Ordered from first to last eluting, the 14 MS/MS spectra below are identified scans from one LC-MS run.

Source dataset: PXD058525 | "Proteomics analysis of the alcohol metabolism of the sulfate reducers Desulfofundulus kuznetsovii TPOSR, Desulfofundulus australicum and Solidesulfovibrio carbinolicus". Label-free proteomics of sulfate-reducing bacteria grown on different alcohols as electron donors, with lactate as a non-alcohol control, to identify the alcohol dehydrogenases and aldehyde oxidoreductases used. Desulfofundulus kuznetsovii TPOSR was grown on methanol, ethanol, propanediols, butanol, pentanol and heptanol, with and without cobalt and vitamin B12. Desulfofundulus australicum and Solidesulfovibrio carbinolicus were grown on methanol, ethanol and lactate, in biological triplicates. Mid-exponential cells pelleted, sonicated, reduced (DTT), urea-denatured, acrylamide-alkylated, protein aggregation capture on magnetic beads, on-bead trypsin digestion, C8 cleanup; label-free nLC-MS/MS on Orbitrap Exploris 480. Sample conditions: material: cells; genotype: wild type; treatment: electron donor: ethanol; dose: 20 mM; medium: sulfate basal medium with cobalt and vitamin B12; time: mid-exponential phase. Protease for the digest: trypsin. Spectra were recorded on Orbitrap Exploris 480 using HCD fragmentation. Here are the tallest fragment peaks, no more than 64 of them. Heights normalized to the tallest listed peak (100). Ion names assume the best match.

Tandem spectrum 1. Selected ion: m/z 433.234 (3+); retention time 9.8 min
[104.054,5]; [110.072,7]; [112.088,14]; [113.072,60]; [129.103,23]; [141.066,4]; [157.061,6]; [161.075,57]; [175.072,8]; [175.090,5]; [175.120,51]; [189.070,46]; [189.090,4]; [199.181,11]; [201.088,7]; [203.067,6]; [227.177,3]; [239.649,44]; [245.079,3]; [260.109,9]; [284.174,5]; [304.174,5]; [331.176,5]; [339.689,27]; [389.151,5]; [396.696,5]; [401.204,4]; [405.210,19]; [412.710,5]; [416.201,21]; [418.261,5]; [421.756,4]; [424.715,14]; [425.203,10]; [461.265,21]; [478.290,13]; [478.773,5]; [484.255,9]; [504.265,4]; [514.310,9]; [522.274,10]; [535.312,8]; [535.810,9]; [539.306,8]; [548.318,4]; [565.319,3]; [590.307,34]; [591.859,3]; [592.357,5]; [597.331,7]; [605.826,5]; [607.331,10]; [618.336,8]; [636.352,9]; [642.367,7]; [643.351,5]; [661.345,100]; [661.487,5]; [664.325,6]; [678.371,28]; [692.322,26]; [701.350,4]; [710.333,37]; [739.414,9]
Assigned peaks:
ion	m/z
y2	284.174
y4	484.255
y7	739.414
y10^2	548.318
y11^2	605.826
b2	203.067
b7	701.350
y1-H2O	129.103
y10-H2O^2	539.306
a2	175.072
imm. H	110.072
Leading candidate: SDEVKAALAEHK
Reliability: 90%
Chemical formula: C55H92N16O20; Observed mass: 1296.680 Da

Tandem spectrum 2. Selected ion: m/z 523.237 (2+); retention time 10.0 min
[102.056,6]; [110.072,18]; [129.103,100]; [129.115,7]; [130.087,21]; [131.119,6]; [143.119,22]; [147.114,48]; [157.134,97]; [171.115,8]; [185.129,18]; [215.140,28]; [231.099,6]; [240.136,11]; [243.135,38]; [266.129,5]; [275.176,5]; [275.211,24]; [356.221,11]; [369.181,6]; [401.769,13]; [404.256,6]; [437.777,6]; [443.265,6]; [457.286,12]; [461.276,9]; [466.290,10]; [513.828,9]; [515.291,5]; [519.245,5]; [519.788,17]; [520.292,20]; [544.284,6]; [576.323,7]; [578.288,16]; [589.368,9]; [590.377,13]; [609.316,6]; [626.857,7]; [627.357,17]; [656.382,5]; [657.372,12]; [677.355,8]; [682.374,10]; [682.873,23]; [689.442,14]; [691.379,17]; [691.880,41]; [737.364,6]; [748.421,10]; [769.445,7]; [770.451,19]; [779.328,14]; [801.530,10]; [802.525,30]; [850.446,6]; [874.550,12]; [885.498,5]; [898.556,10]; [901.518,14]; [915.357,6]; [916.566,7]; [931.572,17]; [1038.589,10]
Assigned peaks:
ion	m/z
y1	147.114
y3	275.176
y5	519.245
y1-H2O	129.103
y1-NH3	130.087
y8-NH3	915.357
imm. E	102.056
imm. H	110.072
Leading candidate: IHM[Oxidation]EEDAGK
Reliability: 85%
Chemical formula: C42H68N12O17S; Observed mass: 1044.459 Da

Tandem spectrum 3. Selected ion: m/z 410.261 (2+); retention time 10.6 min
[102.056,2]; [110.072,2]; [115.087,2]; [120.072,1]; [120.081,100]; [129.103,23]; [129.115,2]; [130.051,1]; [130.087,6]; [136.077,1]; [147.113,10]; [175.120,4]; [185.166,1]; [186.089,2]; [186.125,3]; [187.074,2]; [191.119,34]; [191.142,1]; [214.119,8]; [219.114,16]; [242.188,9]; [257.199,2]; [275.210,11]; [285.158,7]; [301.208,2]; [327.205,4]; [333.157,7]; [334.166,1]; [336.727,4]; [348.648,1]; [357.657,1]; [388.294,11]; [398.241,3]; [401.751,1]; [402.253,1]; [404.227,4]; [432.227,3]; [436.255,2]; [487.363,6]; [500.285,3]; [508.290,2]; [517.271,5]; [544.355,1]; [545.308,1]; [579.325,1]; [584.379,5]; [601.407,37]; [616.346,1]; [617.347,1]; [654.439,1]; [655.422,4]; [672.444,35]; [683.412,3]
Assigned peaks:
ion	m/z
y1	147.113
y2	275.210
y3	388.294
y4	487.363
y5	601.407
y5^2	301.208
y6	672.444
y6^2	336.727
b2	219.114
b3	333.157
b4	432.227
b5	545.308
y1-H2O	129.103
y1-NH3	130.087
y2-H2O	257.199
y5-NH3	584.379
y6-NH3	655.422
a2	191.119
precursor-NH3^2	401.751
AN internal	186.089
NV-CO internal	186.125
NV internal	214.119
LK internal	242.188
ANV internal	285.158
NVL internal	327.205
ANVL internal	398.241
imm. F	120.081
Leading candidate: FANVLKK
Reliability: 99%
Chemical formula: C39H66N10O9; Observed mass: 818.507 Da

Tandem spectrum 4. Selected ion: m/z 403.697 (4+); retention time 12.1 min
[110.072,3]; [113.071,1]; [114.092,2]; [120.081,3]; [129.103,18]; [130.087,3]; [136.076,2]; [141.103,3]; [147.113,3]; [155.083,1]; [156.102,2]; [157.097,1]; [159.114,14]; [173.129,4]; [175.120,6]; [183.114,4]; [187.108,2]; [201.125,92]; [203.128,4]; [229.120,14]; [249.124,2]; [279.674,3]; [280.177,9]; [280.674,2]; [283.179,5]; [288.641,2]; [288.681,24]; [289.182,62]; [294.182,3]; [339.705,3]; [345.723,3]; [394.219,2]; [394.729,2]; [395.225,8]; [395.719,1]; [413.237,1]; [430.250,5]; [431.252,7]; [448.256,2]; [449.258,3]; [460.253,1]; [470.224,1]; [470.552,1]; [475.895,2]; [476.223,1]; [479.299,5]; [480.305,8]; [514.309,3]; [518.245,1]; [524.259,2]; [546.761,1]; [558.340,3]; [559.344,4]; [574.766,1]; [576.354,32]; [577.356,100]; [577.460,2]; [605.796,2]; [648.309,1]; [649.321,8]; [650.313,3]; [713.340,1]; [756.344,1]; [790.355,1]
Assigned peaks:
ion	m/z
y1	147.113
y6	790.355
y8^2	524.259
y9^2	605.796
y12^2	713.340
y12^3	475.895
b2	187.108
y1-H2O	129.103
y1-NH3	130.087
b9-H2O^2	476.223
a2	159.114
imm. H	110.072
imm. F	120.081
imm. Y	136.076
Leading candidate: SVGGTYKEFNHNMK
Reliability: 90%
Chemical formula: C70H106N20O22S; Observed mass: 1610.759 Da

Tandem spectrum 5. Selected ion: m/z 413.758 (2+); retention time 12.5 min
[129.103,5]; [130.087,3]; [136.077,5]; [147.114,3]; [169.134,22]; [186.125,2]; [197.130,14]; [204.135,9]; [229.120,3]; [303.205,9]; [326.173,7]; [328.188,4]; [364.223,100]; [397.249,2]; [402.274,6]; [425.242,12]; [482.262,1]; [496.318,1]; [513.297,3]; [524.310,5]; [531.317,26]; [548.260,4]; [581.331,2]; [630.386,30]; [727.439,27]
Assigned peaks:
ion	m/z
y1	147.114
y2	204.135
y3	303.205
y4	402.274
y5	531.317
y6	630.386
y7	727.439
y7^2	364.223
b2	197.130
b4	425.242
b5	524.310
y1-H2O	129.103
y1-NH3	130.087
y2-H2O	186.125
a2	169.134
a4	397.249
a5	496.318
VE internal	229.120
PVE internal	326.173
VEV internal	328.188
PVEVVG internal	581.331
Leading candidate: VPVEVVGK
Reliability: 99%
Chemical formula: C38H67N9O11; Observed mass: 825.501 Da

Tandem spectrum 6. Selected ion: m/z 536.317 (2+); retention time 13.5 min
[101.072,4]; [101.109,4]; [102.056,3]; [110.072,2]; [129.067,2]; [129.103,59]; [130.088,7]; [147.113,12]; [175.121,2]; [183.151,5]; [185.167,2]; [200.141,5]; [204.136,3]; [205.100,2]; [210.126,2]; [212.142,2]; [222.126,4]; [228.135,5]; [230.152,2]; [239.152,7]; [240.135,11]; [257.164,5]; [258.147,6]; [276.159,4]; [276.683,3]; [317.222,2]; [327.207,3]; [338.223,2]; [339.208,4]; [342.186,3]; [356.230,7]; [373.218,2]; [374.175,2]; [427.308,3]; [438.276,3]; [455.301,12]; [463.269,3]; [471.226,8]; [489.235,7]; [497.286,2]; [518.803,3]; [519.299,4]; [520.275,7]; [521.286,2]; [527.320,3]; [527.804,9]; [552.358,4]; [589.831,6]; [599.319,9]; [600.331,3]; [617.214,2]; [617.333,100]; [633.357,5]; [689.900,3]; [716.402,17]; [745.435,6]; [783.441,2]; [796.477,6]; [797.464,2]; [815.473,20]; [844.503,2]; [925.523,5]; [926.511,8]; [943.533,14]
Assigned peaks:
ion	m/z
y1	147.113
y2	276.159
y4	520.275
y5	617.333
y6	716.402
y7	815.473
y8	943.533
b2	257.164
b3	356.230
b4	455.301
b5	552.358
b5^2	276.683
b7	796.477
b8	925.523
b8^2	463.269
y1-H2O	129.103
y1-NH3	130.088
y2-H2O	258.147
y5-H2O	599.319
y7-H2O	797.464
y8-NH3	926.511
b2-H2O	239.152
b2-NH3	240.135
b3-H2O	338.223
b3-NH3	339.208
b4-NH3	438.276
a1	101.109
a4	427.308
precursor-H2O^2	527.320
precursor-NH3^2	527.804
QV-CO internal	200.141
QV internal	228.135
QVV internal	327.207
PPF internal	342.186
PFE internal	374.175
PPFE internal	471.226
imm. Q	101.072
imm. E	102.056
Leading candidate: KQVVPPFEK
Reliability: 99%
Chemical formula: C51H82N12O13; Observed mass: 1070.619 Da

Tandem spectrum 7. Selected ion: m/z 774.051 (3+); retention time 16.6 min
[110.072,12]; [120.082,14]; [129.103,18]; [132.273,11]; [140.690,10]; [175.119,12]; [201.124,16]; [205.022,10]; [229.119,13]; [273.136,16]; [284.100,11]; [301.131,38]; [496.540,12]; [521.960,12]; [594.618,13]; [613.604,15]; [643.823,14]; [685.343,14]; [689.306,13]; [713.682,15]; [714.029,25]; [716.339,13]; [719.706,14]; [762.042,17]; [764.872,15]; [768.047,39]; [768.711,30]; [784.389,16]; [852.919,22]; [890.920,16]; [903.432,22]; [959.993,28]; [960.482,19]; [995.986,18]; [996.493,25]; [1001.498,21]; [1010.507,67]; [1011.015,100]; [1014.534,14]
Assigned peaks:
ion	m/z
y1	175.119
y12^2	784.389
y13^2	852.919
y15^2	959.993
y16^2	1010.507
b2	301.131
y16-H2O^2	1001.498
a2	273.136
precursor-H2O^3	768.047
imm. H	110.072
y16^2 iso1	1011.015
Leading candidate: YHTLTHYDYERPGHVLYR
Reliability: 90%
Chemical formula: C107H150N30O29; Observed mass: 2319.131 Da

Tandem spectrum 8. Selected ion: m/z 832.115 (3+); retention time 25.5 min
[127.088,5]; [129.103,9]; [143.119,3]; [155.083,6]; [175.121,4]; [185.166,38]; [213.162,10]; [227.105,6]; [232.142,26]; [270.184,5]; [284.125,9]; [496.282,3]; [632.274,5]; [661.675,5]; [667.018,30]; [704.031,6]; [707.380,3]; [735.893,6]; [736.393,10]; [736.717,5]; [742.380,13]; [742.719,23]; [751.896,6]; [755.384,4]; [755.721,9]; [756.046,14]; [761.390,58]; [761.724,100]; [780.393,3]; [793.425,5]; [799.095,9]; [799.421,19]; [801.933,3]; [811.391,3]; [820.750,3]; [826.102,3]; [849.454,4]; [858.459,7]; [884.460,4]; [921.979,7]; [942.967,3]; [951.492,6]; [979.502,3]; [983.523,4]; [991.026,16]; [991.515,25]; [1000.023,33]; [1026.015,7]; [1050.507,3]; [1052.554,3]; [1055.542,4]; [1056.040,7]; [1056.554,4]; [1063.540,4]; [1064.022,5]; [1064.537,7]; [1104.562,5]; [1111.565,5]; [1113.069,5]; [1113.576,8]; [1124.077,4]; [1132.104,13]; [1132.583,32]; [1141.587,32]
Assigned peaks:
ion	m/z
y1	175.121
y2	232.142
y13^2	751.896
y15^2	858.459
y16^2	951.492
y17^2	1000.023
y18^2	1064.537
y19^2	1113.069
y19^3	742.380
y20^2	1141.587
b2	213.162
b3	270.184
b5	496.282
b20^2	1132.104
y12-H2O^2	707.380
y15-H2O^2	849.454
y16-NH3^2	942.967
y17-H2O^2	991.026
y17-NH3^2	991.515
y18-H2O^2	1055.542
y18-NH3^2	1056.040
y19-NH3^2	1104.562
y20-H2O^2	1132.583
b7-H2O	761.390
a2	185.166
precursor-H2O^3	826.102
GP-CO internal	127.088
GP internal	155.083
PE internal	227.105
GPE internal	284.125
y19^3 iso1	742.719
y19^2 iso1	1113.576
Leading candidate: VIGPEPWNVAYVQPSRRPTDGR
Reliability: 90%
Chemical formula: C111H172N34O32; Observed mass: 2493.323 Da

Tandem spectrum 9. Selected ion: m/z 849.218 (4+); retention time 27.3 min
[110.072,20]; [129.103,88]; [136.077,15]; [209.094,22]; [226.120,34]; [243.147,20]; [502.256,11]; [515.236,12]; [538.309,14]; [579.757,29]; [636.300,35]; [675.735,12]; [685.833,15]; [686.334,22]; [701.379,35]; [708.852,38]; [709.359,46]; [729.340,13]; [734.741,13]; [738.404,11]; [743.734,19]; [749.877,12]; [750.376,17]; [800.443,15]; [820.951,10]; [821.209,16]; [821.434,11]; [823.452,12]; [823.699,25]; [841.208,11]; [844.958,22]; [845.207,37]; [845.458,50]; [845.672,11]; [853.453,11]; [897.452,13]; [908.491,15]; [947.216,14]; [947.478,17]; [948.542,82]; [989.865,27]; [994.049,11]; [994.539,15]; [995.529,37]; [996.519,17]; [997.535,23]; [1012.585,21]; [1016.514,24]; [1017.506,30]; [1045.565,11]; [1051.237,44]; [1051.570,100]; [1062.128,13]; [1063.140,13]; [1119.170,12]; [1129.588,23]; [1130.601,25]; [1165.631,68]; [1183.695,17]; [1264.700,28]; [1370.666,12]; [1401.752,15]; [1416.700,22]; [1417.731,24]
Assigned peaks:
ion	m/z
y4	538.309
y8	908.491
y9	995.529
y11	1165.631
y12	1264.700
y13	1401.752
y13^2	701.379
y18^2	948.542
y19^2	1012.585
y20^2	1062.128
y28^3	1051.237
b2	243.147
b6	729.340
b8^2	515.236
b9^2	579.757
b10^2	636.300
b11	1370.666
b11^2	685.833
b12^2	749.877
b19^3	743.734
b21^3	800.443
b2-NH3	226.120
precursor-NH3^4	844.958
imm. H	110.072
imm. Y	136.077
b11^2 iso1	686.334
b12^2 iso1	750.376
precursor-NH3^4 iso1	845.207
precursor-NH3^4 iso2	845.458
y28^3 iso1	1051.570
Leading candidate: NKGQWDYHEIVKPGVLKHVGLSGDVVYTVR
Reliability: 90%
Chemical formula: C155H241N43O43; Observed mass: 3392.843 Da

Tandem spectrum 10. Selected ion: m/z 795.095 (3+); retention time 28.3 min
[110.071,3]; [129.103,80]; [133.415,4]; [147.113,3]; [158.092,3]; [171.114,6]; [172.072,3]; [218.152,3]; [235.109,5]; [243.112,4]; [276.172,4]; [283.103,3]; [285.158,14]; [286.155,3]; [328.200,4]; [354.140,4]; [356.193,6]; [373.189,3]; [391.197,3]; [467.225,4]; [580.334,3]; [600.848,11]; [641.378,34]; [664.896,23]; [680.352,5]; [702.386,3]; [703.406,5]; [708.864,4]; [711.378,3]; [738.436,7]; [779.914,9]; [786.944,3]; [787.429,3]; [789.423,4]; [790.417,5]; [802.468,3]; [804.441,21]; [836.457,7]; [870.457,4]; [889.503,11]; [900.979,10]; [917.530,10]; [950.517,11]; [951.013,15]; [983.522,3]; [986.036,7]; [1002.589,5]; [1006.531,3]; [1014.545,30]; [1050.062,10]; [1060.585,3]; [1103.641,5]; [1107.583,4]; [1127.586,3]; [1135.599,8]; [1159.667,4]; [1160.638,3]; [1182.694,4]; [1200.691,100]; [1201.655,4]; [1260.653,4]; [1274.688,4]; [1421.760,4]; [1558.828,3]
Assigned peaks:
ion	m/z
y6	641.378
y7	804.441
y8	917.530
y10	1159.667
y10^2	580.334
y11	1274.688
y12	1421.760
y12^2	711.378
y13	1558.828
y13^2	779.914
y14^2	836.457
y15^2	900.979
y16^2	950.517
y17^2	986.036
y18^2	1014.545
y19^2	1050.062
y21^2	1135.599
b2	171.114
b3	285.158
b4	356.193
b15^2	790.417
y1-NH3	158.092
y3-NH3	286.155
y12-H2O^2	702.386
b6-NH3	467.225
a4	328.200
precursor-NH3^3	789.423
GNA internal	243.112
imm. H	110.071
y16^2 iso1	951.013
Leading candidate: LGNAGAVEIHFDNKLYPLQAGR
Reliability: 99%
Chemical formula: C107H167N31O31; Observed mass: 2382.263 Da
Likely also present: DFKPTLSVTAAELAK, 2+, precursor 795.94. Ions: y1 147.113, y2 218.152, b3 391.197, y7 703.406, y8 802.468, y9 889.503, y10 1002.589, y11 1103.641, y12 1200.691, b12 1260.653

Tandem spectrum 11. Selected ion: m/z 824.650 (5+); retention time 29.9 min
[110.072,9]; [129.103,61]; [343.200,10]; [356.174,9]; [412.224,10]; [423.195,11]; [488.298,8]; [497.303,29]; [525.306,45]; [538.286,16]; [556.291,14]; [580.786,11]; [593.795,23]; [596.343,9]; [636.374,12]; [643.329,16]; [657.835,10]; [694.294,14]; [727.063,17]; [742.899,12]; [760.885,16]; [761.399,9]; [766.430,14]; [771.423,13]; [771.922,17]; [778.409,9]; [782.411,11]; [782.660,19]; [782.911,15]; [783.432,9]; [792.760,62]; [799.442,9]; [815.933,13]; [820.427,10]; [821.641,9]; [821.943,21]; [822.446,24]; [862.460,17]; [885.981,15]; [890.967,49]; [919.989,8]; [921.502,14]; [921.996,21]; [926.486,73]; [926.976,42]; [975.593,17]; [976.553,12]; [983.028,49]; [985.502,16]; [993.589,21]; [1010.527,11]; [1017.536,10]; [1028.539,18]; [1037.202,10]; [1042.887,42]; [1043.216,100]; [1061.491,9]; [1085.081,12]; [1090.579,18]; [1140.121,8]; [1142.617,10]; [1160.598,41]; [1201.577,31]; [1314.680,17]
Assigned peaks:
ion	m/z
y8	820.427
y12	1160.598
y15^2	742.899
y16^2	771.423
y17^2	821.943
y18^2	885.981
y19^2	921.502
y21^2	1028.539
y22^2	1085.081
y30^3	1010.527
y31^3	1042.887
b3	356.174
b5	556.291
b7	766.430
b9	993.589
b9^2	497.303
b20^3	727.063
y1-H2O	129.103
b5-H2O	538.286
b9-H2O	975.593
b9-NH3	976.553
b9-H2O^2	488.298
b12-NH3^2	636.374
imm. H	110.072
y16^2 iso1	771.922
y17^2 iso1	822.446
y19^2 iso1	921.996
y31^3 iso1	1043.216
Leading candidate: AFHSLPLKVPPTPEDHAILDVAQTGPVKPGVSPFATDAAK
Reliability: 90%
Chemical formula: C189H296N48O55; Observed mass: 4118.214 Da

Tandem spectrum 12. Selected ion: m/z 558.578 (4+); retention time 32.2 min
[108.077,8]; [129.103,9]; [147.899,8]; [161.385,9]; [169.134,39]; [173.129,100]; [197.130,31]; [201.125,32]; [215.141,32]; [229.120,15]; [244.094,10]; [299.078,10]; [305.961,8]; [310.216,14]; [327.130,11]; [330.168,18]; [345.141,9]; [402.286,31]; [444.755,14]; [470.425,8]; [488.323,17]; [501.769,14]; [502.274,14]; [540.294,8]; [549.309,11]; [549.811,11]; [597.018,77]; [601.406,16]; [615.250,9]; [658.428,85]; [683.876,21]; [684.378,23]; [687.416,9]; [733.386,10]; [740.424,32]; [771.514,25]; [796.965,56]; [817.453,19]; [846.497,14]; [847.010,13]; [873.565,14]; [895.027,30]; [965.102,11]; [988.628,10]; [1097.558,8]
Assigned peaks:
ion	m/z
y3	402.286
y12^2	683.876
y13^2	740.424
y14^2	796.965
y15^2	846.497
y16^2	895.027
y16^3	597.018
b2	201.125
b3	330.168
y1-H2O	129.103
a2	173.129
PV-CO internal	169.134
PV internal	197.130
VE internal	229.120
IPV internal	310.216
y12^2 iso1	684.378
Leading candidate: TVEIPVIIGDHVEKALDVRK
Reliability: 90%
Chemical formula: C100H171N27O30; Observed mass: 2230.283 Da
Likely also present: AGDTLGLLSLR, 2+, precursor 558.33. Ions: b3 244.094, b4 345.141, y4 488.323, y5 601.406, y6 658.428, y7 771.514

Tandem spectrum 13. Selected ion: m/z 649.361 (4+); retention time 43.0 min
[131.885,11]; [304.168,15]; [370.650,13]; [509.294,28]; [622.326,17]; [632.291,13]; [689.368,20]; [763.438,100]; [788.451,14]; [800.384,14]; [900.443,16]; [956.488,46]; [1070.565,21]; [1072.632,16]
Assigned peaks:
ion	m/z
y7	788.451
y10	1072.632
y15^2	763.438
y15^3	509.294
b7	800.384
b9	956.488
Leading candidate: TERGEINVGIPGADIGKVVAQLMAR
Reliability: 90%
Chemical formula: C111H192N34O35S; Observed mass: 2593.415 Da

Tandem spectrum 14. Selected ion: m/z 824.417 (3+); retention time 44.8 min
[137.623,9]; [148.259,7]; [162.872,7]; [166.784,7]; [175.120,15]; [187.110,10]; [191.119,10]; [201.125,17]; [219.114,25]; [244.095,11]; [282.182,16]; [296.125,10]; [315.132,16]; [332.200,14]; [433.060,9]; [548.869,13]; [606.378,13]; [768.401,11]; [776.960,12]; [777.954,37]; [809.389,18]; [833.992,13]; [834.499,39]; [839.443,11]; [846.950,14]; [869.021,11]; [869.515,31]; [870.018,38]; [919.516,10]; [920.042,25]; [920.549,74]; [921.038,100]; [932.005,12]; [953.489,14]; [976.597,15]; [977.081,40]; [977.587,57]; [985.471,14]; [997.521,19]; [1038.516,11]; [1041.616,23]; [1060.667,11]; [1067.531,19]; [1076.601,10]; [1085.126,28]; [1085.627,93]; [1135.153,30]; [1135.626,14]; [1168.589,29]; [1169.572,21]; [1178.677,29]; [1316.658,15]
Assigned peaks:
ion	m/z
y1	175.120
y7	809.389
y15^2	846.950
y17^2	932.005
y18^2	997.521
b2	244.095
b3	315.132
b20^2	1067.531
Leading candidate: DQAYMAVLVDDLVTKGTSEPYR
Reliability: 90%
Chemical formula: C108H171N27O37S; Observed mass: 2470.229 Da